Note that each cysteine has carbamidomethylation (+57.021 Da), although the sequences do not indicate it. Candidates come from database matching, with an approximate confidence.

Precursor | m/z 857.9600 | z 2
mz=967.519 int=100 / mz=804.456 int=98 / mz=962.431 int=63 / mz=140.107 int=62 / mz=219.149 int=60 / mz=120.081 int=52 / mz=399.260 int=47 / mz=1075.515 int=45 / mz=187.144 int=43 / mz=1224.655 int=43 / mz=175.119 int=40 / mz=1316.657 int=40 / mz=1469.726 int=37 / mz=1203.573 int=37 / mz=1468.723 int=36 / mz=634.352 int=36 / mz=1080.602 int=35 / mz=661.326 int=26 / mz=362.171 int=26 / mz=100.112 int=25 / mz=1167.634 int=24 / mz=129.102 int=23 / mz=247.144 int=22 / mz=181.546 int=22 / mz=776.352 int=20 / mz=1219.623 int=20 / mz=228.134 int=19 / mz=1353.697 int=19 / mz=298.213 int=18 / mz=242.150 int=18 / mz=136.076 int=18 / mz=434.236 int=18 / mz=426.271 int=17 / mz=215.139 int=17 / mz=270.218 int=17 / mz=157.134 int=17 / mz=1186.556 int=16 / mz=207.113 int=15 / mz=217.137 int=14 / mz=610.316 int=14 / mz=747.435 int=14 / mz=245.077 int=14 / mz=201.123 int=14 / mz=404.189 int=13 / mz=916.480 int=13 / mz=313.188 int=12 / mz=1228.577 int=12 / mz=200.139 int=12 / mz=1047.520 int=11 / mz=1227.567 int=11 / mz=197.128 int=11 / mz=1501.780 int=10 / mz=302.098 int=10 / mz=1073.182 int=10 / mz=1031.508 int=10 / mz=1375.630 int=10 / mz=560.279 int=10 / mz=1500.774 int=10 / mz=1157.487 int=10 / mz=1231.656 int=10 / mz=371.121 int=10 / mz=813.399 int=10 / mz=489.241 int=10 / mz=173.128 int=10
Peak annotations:
y1: 175.119
y4: 489.241
y5: 560.279
y6: 661.326
y7: 776.352
y8: 962.431
y9: 1075.515
y10: 1203.573
y11: 1316.657
y12: 1500.774
b2: 215.139
b3: 399.260
y10-NH3: 1186.556
b2-H2O: 197.128
a2: 187.144
internal K[+56.0262]LQ: 426.271
y12 13C: 1501.780
Best hit: TIK[+56.0262]LQIWDTAGQER
Confidence in the match: 90%
Matched intensity: 29%
Backbone bonds with an ion: 10 of 13
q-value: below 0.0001
Measured neutral mass: 1713.905 Da
Residues whose order the peaks leave open: T1-I2, G11-E13

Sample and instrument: The study covers Escherichia coli and Homo sapiens. The sample: strain: A549; material: cells; treatment: 4% formaldehyde fixation; dose: 1 mM labeling reagent; time: 30 min labeling; medium: Ham's F-12K with 10% FBS. Proteins were cut into peptides with trypsin. Spectra from Orbitrap Eclipse, fragmentation method HCD.